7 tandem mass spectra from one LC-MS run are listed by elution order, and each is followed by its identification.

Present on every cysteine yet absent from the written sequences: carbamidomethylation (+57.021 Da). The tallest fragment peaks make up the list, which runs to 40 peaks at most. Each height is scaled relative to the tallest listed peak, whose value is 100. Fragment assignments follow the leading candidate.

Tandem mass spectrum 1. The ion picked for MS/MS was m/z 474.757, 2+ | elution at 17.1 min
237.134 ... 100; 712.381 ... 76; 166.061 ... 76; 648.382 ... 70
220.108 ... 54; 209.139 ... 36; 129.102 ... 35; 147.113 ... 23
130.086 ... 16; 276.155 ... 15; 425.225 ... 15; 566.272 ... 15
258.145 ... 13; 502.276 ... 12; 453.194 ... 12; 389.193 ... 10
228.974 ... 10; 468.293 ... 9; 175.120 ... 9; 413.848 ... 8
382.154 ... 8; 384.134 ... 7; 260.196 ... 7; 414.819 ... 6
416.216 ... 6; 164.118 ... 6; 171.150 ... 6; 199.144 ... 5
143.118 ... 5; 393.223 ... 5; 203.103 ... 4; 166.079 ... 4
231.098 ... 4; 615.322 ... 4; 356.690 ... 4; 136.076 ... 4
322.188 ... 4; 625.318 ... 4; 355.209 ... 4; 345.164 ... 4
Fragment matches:
ion	m/z
y1	147.11
y2	260.20
y4	468.29
y5	615.32
y6	712.38
y6^2	356.69
y7^2	425.23
b2	237.13
b6^2	345.16
y1-H2O	129.10
y1-NH3	130.09
y6-CH4SO	648.38
y7-CH4SO^2	393.22
b6-CH4SO	625.32
a2	209.14
internal HAL	322.19
internal HPM(ox)	382.15
internal PM(ox)HA	453.19
internal PM(ox)HAL	566.27
Best match: VHPM(ox)HALK (almost certain)
Observed mass: 947.499 Da; Order taken from the database: H5-A6

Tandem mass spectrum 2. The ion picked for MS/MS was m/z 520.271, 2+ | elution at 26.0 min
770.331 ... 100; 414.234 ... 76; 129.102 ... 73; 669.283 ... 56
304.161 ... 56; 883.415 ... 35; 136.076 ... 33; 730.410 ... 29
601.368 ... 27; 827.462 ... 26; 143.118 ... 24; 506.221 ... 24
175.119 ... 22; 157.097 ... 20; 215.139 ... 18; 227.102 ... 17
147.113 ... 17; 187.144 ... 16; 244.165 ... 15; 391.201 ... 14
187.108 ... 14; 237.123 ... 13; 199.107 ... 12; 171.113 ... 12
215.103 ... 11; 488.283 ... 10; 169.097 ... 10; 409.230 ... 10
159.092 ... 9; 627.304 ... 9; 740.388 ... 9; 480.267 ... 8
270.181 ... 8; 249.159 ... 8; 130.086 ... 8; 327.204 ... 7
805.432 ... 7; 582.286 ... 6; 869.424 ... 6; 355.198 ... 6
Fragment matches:
ion	m/z
y1	175.12
y3	409.23
y4	480.27
y5	627.30
y6	740.39
y7	869.42
b2	171.11
y7-CH4SO	805.43
a2	143.12
Best match: GLELM(ox)APHR (highly likely)
Observed mass: 1038.527 Da; Order taken from the database: G1-L2, P7-H8
Apparently also in the isolation window: GVITYSDER, charge 2, m/z 520.25; its peaks: b2 157.10, b3 270.18, y2 304.16, y4 506.22, y5 669.28, y6 770.33, y7 883.42

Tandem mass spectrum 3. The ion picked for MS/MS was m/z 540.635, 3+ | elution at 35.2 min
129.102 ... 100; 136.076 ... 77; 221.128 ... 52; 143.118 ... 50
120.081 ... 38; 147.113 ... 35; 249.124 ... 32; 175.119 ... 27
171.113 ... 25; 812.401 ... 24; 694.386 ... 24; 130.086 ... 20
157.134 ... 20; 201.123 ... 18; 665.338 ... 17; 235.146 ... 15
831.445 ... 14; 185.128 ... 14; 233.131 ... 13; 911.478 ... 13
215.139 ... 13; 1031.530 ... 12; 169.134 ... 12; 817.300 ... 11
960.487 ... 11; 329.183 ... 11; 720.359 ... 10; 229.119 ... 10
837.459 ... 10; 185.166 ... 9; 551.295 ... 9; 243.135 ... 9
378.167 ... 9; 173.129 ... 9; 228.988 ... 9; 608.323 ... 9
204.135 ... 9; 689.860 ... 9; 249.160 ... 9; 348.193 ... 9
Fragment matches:
ion	m/z
y1	175.12
y6	694.39
y7	831.45
y8	960.49
y9	1031.53
y11^2	608.32
y12^2	689.86
internal LYA	348.19
imm. Y	136.08
Best match: KLYALAEHGLVSYR (almost certain)
Observed mass: 1618.883 Da; Order taken from the database: K1-L2, A4-L5, G9-Y13

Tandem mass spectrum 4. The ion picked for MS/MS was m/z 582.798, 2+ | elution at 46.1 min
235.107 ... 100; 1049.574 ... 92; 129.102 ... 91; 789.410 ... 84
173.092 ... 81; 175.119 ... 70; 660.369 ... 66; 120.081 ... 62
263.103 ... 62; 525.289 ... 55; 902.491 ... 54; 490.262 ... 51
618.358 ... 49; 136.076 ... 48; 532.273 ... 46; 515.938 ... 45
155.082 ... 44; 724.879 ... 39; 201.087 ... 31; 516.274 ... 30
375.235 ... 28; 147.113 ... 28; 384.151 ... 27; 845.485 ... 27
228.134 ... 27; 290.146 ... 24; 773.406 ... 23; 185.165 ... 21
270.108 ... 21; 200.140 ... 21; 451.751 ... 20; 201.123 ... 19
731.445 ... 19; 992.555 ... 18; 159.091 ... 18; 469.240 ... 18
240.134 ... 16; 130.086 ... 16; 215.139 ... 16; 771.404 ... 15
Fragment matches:
ion	m/z
y1	175.12
y2	290.15
y4	532.27
y5	660.37
y6	789.41
y7	902.49
y7^2	451.75
y8^2	525.29
b2	263.10
y6-H2O	771.40
a2	235.11
imm. F	120.08
Best match: DFIEKLEDR (almost certain)
Observed mass: 1163.581 Da; Order taken from the database: L6-E7

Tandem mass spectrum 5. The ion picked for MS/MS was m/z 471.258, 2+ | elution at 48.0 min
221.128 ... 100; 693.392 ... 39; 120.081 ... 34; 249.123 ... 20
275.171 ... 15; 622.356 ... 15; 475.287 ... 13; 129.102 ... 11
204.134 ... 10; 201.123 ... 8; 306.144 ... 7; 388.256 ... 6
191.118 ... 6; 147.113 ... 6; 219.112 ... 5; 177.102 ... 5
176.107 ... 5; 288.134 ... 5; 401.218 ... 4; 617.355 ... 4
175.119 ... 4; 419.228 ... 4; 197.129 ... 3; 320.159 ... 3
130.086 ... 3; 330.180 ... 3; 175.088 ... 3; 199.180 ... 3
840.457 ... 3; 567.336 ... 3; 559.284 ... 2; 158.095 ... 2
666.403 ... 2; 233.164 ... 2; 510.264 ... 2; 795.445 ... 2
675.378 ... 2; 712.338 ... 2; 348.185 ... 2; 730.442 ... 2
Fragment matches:
ion	m/z
y1	147.11
y2	204.13
y3	275.17
y4	388.26
y5	475.29
y6	622.36
y7	693.39
y8	840.46
b2	249.12
b3	320.16
y1-H2O	129.10
y1-NH3	130.09
y7-H2O	675.38
a2	221.13
internal FA-CO	191.12
internal SL	201.12
internal FA	219.11
internal AFS-H2O	288.13
internal AFS	306.14
internal AFSL	419.23
imm. F	120.08
Best match: TFAFSLAGK (almost certain)
Observed mass: 940.501 Da; Order taken from the database: none

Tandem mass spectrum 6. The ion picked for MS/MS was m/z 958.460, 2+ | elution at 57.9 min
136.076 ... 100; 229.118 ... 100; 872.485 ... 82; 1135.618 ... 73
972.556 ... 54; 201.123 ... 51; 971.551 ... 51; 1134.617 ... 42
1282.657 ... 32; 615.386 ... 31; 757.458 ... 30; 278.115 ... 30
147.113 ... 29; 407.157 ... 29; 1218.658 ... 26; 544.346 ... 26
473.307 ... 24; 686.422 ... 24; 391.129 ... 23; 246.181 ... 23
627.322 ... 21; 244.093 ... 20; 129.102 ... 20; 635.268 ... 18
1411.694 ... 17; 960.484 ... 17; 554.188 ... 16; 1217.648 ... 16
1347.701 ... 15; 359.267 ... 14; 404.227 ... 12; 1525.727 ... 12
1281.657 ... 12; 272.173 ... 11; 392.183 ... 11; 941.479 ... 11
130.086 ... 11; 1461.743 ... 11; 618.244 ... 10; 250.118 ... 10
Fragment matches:
ion	m/z
y1	147.11
y2	246.18
y3	359.27
y4	473.31
y5	544.35
y6	615.39
y7	686.42
y8	757.46
y9	872.49
y10	971.55
y11	1134.62
y12	1281.66
b2	229.12
b3	392.18
b5	635.27
y1-H2O	129.10
y1-NH3	130.09
y12-CH4SO	1217.65
b5-NH3	618.24
a2	201.12
internal NE	244.09
internal YN-CO	250.12
internal YN	278.12
internal NEM(ox)	391.13
internal EYN	407.16
internal YNEM(ox)	554.19
imm. Y	136.08
y10 13C	972.56
Best match: VEYNEM(ox)YVDAAAANLVK (almost certain)
Observed mass: 1914.905 Da; Order taken from the database: V1-E2, N4-E5

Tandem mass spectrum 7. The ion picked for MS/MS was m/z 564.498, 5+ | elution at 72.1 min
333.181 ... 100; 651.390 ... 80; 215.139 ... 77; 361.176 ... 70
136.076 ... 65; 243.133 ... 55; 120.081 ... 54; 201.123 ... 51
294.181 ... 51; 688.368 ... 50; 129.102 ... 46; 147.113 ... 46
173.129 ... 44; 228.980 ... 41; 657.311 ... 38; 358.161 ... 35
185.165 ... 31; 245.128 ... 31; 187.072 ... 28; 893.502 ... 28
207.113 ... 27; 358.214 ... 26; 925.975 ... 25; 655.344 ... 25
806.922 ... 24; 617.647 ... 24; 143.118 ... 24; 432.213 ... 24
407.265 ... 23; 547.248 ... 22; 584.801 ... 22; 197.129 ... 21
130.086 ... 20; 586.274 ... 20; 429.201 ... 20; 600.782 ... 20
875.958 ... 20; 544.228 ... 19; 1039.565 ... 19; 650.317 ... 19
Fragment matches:
ion	m/z
y1	147.11
y2	294.18
y3	407.27
y5	651.39
y9	1039.57
y14^2	806.92
y16^2	925.98
y16^3	617.65
y17^3	655.34
y18^3	688.37
b2	243.13
b3	358.16
b5	586.27
b6	657.31
y1-H2O	129.10
y1-NH3	130.09
a2	215.14
internal DA	187.07
internal PF	245.13
internal IPF	358.21
imm. F	120.08
Best match: LEDLDAVVLTHAHLDHSGMIPFLFK (almost certain)
Observed mass: 2817.454 Da; Order taken from the database: L1-E2, L4-D5, T10-H11, A12-H16, S17-I20, P21-F22

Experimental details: Recorded for this sample: organism: Metallosphaera javensis and Candidatus Micrarchaeota ARM-1; material: whole cells; treatment: co-culture with symbiont ARM-1. Proteins were digested with trypsin. Peptides were fragmented with HCD and the spectra were recorded on Orbitrap Exploris 480.